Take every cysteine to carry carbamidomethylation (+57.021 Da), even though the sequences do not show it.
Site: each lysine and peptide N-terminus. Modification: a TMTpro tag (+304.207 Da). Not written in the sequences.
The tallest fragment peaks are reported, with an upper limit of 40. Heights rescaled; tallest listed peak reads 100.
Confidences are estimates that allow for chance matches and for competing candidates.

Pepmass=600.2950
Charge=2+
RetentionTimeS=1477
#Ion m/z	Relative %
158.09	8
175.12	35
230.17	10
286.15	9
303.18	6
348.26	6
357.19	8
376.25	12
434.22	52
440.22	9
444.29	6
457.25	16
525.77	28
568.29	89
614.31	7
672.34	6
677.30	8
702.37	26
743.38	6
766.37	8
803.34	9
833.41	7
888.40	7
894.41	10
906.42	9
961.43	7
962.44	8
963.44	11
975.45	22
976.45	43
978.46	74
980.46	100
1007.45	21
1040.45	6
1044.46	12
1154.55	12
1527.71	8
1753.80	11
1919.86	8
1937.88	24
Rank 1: AM(+15.99)QDMQR (99%)
Modifications: oxidation on M2
Chemical formula: C41[13C]7H83N13[15N]2O16S2
Calculated mass: 1198.5759 Da
Error: -0.4 ppm
Intensity explained: 37%
Cleavages seen: 5 of 6
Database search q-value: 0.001
From protein: Opioid growth factor receptor (Ogfr, Q99PG2)
Protein's organism: Mus musculus
Stretches of unproven order: Q3-D4
Identified fragments: y1 175.12 | y2 303.18 | y3 434.22 | y5 677.30 | b1 376.25 | b4 766.37 | y1-NH3 158.09 | y2-NH3 286.15 | b4-CH4SO 702.37 | b5-CH4SO 833.41 | b6-H2O 1007.45 | a1 348.26 | precursor-CH4SO++ 568.29
Apparently also in the isolation window: RPSPEGCRPGQEASQPGGAR, 4+, precursor 600.30. Ions: y5 457.25 | y7 672.34 | y8 743.38 | y12 1154.55 | y15 1527.71 | y17 1753.80 | y19 1937.88

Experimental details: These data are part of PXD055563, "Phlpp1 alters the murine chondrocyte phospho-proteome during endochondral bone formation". Species sampled: Mus musculus. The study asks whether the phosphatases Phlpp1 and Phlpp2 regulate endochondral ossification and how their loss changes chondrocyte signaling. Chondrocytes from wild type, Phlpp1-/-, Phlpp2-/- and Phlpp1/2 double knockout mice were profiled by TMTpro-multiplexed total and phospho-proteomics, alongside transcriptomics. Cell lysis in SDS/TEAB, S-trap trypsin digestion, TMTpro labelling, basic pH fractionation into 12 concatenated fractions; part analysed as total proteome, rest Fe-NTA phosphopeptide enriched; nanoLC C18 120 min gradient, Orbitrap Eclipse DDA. Conditions of this sample: material: chondrocytes; extract: total protein (unenriched); fraction: 03. For digestion, trypsin was used.